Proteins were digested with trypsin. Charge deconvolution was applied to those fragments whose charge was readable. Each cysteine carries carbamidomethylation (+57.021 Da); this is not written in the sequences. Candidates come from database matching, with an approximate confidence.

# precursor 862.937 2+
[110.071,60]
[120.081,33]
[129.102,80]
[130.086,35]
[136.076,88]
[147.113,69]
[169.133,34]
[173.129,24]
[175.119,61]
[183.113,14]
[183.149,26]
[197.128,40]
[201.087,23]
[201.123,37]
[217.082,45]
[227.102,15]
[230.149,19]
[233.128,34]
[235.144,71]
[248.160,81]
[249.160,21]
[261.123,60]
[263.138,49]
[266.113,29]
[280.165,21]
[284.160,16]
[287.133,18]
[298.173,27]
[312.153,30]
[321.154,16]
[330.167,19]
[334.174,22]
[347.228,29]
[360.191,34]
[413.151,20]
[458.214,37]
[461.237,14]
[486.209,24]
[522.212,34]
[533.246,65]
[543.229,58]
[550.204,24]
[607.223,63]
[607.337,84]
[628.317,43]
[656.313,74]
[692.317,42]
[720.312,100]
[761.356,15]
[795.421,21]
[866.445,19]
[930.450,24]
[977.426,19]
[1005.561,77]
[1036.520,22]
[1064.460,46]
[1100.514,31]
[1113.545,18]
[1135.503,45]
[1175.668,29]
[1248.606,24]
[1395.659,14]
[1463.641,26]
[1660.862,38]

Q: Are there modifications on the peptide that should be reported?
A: Yes. The peptide carries the following: cyclisation to pyroglutamate on the N-terminus and oxidation on M4.

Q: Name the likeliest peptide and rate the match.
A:
* [-17.0265]-QGPM[+15.9949]HGLPISTPYVTK	high

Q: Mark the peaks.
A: imm(H) 110.071; y1-H2O+ 129.102; y1-NH3+ 130.086; imm(Y) 136.076; y1+ 147.113; y2-H2O+ 230.149; y2+ 248.160; b3+ 266.113; y3+ 347.228; internal PYV 360.191; b4+ 413.151; internal TPYV 461.237; b5-CH4SO+ 486.209; a5+ 522.212; b6-CH4SO+ 543.229; b5+ 550.204; b6+ 607.223; b7-CH4SO+ 656.313; a7+ 692.317; b7+ 720.312; y7+ 795.421; b9-CH4SO+ 866.445; b9+ 930.450; y9+ 1005.561; b11-H2O+ 1100.514; y11+ 1175.668

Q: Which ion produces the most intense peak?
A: The peak at m/z 720.312 is b7+: the first 7 residues (QGPMHGL), charge 1+.

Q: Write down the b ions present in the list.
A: b3, b4, b5, b6, b7 and b9.